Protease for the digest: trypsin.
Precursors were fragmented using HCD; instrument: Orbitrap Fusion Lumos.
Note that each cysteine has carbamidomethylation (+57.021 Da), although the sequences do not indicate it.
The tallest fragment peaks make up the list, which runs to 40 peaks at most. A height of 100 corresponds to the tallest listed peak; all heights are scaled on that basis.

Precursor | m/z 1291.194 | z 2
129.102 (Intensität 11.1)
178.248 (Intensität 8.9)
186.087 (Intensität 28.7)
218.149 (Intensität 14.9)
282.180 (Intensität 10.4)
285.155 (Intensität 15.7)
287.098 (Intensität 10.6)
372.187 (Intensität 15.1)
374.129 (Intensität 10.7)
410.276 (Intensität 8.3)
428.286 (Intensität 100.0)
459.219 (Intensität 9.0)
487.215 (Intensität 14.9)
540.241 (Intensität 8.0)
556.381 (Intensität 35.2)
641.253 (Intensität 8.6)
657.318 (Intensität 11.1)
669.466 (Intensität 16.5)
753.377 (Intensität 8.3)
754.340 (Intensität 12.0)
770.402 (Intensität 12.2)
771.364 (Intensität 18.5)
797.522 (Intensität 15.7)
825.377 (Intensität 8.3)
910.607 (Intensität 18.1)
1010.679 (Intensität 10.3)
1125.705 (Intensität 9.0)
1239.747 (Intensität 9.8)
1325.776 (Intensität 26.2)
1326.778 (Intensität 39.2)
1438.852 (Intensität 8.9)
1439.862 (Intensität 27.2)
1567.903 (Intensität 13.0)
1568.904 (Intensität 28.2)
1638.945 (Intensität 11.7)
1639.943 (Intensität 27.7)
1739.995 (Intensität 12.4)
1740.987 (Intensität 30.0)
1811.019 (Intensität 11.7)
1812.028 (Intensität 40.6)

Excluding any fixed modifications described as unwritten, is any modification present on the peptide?
Yes, the following: deamidation on N5.

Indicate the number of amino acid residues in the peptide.
Number of residues: 25.

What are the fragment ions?
218.149: y2 | 428.286: y4 | 556.381: y5 | 669.466: y6 | 797.522: y7 | 910.607: y8 | 1325.776: y12 | 1438.852: y13 | 1567.903: y14 | 1638.945: y15 | 1739.995: y16 | 1811.019: y17 | 186.087: b2 | 285.155: b3 | 372.187: b4 | 487.215: b5 | 771.364: b8 | 129.102: y1-H2O | 410.276: y4-H2O | 641.253: b7-NH3 | 754.340: b8-NH3 | 825.377: b9-NH3 | 459.219: a5 | 282.180: int PLA | 287.098: int N[Deamidated]GN | 374.129: int SN[Deamidated]GN | 1326.778: y12+i

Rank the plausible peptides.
{"ANVSN[Deamidated]GNIATAEISNDVLQLKPLAK": "confident, 98%"}